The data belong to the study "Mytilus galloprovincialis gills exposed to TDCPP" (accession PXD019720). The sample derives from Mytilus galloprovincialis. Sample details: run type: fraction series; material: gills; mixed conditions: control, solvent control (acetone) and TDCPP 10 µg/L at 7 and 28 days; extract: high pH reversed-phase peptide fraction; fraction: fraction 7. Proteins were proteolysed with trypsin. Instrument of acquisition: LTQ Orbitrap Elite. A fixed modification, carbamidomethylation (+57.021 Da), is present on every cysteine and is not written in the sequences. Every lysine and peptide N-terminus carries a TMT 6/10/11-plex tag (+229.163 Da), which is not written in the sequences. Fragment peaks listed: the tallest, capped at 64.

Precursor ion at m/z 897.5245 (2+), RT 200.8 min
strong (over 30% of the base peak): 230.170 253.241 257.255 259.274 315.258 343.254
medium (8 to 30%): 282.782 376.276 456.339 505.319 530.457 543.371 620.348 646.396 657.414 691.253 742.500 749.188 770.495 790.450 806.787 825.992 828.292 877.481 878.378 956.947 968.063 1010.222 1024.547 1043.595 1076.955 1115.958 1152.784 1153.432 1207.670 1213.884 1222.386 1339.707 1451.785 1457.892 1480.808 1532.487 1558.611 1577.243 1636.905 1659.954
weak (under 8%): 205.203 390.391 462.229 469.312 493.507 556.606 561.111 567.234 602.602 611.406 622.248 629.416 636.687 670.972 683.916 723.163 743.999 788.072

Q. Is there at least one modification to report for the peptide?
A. No modifications to list.

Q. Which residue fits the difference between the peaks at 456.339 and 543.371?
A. Here the gap is 87.032, a match for serine (S) with its residue mass of 87.032.

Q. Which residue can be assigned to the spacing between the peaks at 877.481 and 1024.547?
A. The gap amounts to 147.066; the matching residue is phenylalanine (F) at residue mass 147.068.

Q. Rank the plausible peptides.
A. LLSNLFSGLDEK (99%)

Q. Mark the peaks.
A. 376.276 y1; 505.319 y2; 620.348 y3; 790.450 y5; 877.481 y6; 1024.547 y7; 1451.785 y11; 343.254 b1; 456.339 b2; 543.371 b3; 657.414 b4; 770.495 b5; 315.258 a1; 629.416 a4; 742.500 a5; 230.170 whole tag

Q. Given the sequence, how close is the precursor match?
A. Expected m/z 897.5243; deviation +0.2 ppm.

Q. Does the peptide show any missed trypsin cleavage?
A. The peptide contains none.

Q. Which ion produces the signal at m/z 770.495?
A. Ion b5 is the peak at m/z 770.495: the first 5 residues (LLSNL), charge 1+.